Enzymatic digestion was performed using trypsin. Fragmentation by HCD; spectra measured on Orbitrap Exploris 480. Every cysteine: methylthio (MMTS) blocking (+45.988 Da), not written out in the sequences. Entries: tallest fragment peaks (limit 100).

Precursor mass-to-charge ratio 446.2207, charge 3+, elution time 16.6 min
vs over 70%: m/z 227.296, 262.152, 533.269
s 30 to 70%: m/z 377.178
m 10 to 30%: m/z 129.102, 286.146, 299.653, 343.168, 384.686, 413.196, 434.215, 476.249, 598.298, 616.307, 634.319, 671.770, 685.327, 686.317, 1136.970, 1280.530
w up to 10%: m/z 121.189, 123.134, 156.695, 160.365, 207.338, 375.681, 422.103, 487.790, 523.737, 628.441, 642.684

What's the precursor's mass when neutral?
It is 1335.640 Da, since (m/z − 1.00728) × 3 gives that value.

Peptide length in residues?
12 amino acid residues.

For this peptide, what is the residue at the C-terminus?
Arginine (R)

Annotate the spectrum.
mz,ion
262.15,y2+
299.65,b5-H2O++
343.17,b6-H2O++
377.18,y3+
476.25,y4+
533.27,y5+
598.30,b5-H2O+
616.31,b5+
634.32,y6+
685.33,b6-H2O+
686.32,b6-NH3+

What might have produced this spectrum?
  KRDESSTGVDSR (99%)

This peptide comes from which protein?
tRNA(adenine(34)) deaminase, chloroplastic (TADA, Q9S7I0), residues 328 to 339 (other genes whose proteins hold it: 3).